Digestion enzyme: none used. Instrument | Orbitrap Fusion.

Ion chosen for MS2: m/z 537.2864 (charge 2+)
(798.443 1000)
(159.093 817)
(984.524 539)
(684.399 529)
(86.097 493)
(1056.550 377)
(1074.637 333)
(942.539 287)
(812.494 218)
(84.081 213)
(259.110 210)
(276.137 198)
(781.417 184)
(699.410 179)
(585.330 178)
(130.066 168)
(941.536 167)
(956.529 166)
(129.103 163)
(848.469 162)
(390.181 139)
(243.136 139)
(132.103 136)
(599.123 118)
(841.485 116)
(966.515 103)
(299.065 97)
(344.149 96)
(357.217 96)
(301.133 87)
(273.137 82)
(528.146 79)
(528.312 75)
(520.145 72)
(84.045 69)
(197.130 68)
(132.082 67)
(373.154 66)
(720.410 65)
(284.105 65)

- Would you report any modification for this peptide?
  None.

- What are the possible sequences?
  KLDDLVNWA - near certain

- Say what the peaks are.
  276.137: y2, 390.181: y3, 357.217: b3, 585.330: b5, 684.399: b6, 798.443: b7, 984.524: b8, 373.154: y3-NH3, 781.417: b7-NH3, 966.515: b8-H2O, 956.529: a8, 273.137: internal NW-CO, 301.133: internal NW, 344.149: internal LDD, 84.081: imm K-NH3, 86.097: imm L/I, 159.093: imm W

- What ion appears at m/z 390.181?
  It is y3 at m/z 390.181: the last 3 residues (NWA), charge 1+.

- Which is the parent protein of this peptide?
  NADH dehydrogenase [ubiquinone] iron-sulfur protein 7, mitochondrial (NDUFS7, O75251), residues 66 to 74.